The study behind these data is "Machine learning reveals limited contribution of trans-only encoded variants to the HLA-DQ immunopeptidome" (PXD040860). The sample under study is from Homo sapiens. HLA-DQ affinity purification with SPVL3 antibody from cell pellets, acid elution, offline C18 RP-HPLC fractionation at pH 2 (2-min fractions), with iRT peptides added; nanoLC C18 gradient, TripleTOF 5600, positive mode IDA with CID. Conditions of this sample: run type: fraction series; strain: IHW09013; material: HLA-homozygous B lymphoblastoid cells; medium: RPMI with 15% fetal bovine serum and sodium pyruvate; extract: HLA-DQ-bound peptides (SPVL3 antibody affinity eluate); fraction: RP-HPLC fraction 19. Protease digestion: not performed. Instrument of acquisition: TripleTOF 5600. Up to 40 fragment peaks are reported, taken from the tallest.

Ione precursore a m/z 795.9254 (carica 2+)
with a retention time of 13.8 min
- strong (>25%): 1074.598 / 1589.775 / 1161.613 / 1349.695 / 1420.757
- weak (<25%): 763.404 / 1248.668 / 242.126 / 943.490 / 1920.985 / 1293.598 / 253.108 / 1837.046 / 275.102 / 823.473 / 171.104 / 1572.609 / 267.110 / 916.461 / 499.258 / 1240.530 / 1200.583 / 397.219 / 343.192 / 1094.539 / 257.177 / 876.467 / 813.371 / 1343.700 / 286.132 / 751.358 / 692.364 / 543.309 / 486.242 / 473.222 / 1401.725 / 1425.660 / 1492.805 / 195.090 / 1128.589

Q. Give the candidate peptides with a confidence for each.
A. AVATSSPTLARTSTDL
Match probability: 0.99
Competing matches: -

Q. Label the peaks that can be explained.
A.
| m/z | ion |
|---|---|
| 343.192 | b4 |
| 499.258 | b6-H2O |
| 692.364 | y6 |
| 763.404 | y7 |
| 876.467 | y8 |
| 1074.598 | y10 |
| 1161.613 | y11 |
| 1248.668 | y12 |
| 1349.695 | y13 |
| 1420.757 | y14 |

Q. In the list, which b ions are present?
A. b4.

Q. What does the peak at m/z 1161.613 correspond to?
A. The peak at m/z 1161.613 is the ion y11, which here means the last 11 residues (SPTLARTSTDL), charge 1+.